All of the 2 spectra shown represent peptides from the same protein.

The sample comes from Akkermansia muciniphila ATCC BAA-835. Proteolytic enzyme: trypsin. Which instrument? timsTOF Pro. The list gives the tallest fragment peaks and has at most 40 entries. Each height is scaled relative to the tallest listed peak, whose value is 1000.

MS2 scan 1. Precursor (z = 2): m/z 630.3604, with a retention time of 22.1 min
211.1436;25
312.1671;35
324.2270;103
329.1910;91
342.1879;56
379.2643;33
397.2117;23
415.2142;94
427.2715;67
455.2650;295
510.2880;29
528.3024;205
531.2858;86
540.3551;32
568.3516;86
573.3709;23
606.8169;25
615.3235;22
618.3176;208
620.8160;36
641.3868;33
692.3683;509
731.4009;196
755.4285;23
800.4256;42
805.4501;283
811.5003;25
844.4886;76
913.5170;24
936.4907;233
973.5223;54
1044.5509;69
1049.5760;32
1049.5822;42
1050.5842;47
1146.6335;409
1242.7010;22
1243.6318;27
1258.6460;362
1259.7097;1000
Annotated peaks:
y3 +PGR 329.1910
y6 +YSI 692.3683
y7 +L 805.4501
y8 +M 936.4907
y9 +I 1049.5822
y10 +P 1146.6335
b2 +LP 211.1436
b3 +I 324.2270
b4 +M 455.2650
b5 +L 568.3516
y3-17 312.1671
b7-18 800.4256
b8-18 913.5170
a4 427.2715
a5 540.3551
parent 1259.7097
y9 13C 1050.5842
Best candidate: LPIMLYSIPGR [almost certain, 99%]
Probably mixed in: TLAEILSGAIDR, charge 2, m/z 629.85; its peaks: b4 415.2142, b5 528.3024, y5 531.2858, y6 618.3176, b6 641.3868, y7 731.4009, y8 844.4886, y9 973.5223

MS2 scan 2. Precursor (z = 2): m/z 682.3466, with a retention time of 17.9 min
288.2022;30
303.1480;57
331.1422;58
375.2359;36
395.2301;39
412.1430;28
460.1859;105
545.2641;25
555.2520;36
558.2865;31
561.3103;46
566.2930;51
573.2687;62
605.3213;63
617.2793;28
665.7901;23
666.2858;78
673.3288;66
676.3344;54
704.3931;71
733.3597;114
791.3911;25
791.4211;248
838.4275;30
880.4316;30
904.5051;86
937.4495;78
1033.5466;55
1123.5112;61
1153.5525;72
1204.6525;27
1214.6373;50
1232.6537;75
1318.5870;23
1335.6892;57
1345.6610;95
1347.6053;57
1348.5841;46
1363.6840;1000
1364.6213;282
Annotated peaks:
y3 +ISR 375.2359
y5 +ET 605.3213
y6 +V 704.3931
y7 +S 791.4211
y8 +I 904.5051
y9 +E 1033.5466
b3 +C[+57.0215]GI 331.1422
b4 +E 460.1859
b5 +I 573.2687
b5-18 555.2520
a3 303.1480
parent 1363.6840
Best candidate: C[+57.0215]GIEISVETISR [almost certain, 99%]
Probably mixed in: NQGEGFGDWSIR, charge 2, m/z 683.31; its peaks: y2 288.2022, y4 561.3103, y5 676.3344, y6 733.3597, y7 880.4316, y8 937.4495, y10 1123.5112

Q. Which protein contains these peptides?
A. 4-hydroxy-tetrahydrodipicolinate synthase (dapA, B2UMF2).

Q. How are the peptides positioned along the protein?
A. LPIMLYSIPGR (128-138), CGIEISVETISR (139-150).

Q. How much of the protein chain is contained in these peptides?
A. They cover 23 of 293 residues (8%).